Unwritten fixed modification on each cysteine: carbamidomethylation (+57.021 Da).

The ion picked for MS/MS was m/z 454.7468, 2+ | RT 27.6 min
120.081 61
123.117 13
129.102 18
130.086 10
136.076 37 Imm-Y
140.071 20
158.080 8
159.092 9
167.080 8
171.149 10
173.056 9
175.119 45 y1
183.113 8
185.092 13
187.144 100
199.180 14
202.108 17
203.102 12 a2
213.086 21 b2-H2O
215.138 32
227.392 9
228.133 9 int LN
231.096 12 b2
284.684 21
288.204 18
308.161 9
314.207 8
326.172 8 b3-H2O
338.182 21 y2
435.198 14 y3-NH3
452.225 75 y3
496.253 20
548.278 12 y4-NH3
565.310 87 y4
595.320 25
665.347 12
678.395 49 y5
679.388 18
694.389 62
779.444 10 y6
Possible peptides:
1) ETLLNYR, firm, 99%
Elemental formula: C40H65N11O13
Monoisotopic mass: 907.4763 Da
Precursor error: +3.0 ppm
Bond coverage: 6 of 6
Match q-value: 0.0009
From protein: Psp operon transcriptional activator (pspF, P37344)
Location: 215-221
Residues whose order the peaks leave open: none
Apparently also in the isolation window: TIVVYGTR (2+, m/z 454.76): 215.14 = b2 | 314.21 = b3 | 496.25 = y4 | 595.32 = y5 | 694.39 = y6

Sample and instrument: Organisms in this study: Escherichia coli and Saccharomyces cerevisiae. Conditions of this sample: material: recombinant Trx-Pol32 RBM (aa 248-264) fusion protein expressed in E. coli; treatment: in vitro kinase reaction with TAP-tagged Cdc7. enzyme=trypsin. How were the spectra acquired? On Orbitrap Exploris 480, using HCD.